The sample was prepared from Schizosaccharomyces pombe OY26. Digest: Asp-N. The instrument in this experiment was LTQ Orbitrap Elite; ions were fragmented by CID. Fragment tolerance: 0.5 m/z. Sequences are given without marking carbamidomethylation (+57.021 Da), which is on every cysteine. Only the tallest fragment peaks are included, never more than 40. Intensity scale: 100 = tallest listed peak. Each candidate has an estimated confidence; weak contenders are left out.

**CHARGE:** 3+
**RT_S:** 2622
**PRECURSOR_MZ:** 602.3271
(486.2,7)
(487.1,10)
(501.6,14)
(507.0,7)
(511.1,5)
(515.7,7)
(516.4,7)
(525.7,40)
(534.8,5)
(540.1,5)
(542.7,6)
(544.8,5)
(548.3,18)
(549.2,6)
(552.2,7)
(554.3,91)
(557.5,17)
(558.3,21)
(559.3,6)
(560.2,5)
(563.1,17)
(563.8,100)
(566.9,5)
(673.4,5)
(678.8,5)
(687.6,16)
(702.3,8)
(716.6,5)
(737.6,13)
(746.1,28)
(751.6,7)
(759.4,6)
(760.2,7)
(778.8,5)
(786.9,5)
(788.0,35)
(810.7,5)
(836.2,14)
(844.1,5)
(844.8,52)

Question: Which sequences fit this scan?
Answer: DAKSAKKGGERQFNGLV
Confidence: almost certain

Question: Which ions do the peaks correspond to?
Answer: 487.1 b10^2; 525.7 b15^3; 702.3 b13^2 or y13^2; 746.1 y14^2; 759.4 b14^2; 788.0 b15^2; 844.8 b16^2

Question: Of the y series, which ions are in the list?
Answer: y14.

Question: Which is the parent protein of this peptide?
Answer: ADP,ATP carrier protein (anc1, Q09188), residues 163 to 179.